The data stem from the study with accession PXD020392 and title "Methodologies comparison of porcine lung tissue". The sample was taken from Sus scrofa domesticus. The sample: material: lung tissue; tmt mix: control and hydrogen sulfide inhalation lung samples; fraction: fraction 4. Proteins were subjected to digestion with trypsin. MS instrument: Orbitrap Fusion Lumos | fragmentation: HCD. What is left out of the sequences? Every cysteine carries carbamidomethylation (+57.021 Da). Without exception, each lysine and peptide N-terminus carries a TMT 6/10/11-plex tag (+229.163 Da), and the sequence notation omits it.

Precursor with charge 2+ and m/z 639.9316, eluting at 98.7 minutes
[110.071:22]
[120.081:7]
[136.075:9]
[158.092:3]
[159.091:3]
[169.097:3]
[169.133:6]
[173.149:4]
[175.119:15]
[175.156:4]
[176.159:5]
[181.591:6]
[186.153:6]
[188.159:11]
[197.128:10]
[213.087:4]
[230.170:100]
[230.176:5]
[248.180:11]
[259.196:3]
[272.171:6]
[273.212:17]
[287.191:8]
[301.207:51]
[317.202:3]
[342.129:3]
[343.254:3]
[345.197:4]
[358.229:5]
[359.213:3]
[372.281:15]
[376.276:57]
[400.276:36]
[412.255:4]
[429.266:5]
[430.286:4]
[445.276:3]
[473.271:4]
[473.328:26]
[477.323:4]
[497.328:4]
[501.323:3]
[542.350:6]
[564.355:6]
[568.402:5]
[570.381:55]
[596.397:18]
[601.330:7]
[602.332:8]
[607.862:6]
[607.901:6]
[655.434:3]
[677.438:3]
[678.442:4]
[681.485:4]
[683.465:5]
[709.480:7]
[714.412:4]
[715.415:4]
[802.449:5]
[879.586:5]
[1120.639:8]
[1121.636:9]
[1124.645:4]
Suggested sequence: AVPVIPPK (99%)
Formula: C56[13C]8H109N11[15N]2O13
Calculated monoisotopic mass: 1277.8477 Da
Error: +0.7 ppm
Fragment assignments: 169.133 int. VP-28, 197.128 int. VP, 230.170 tag ion, 273.212 a1, 301.207 b1, 372.281 a2, 376.276 y1, 400.276 b2, 473.328 y2, 497.328 b3, 568.402 a4, 570.381 y3, 596.397 b4, 681.485 a5, 683.465 y4, 709.480 b5, 879.586 y6
Probable co-eluting peptide: GWQLSTK (2+), giving 473.271 b2, 477.323 y2, 564.355 y3, 601.330 b3, 677.438 y4, 714.412 b4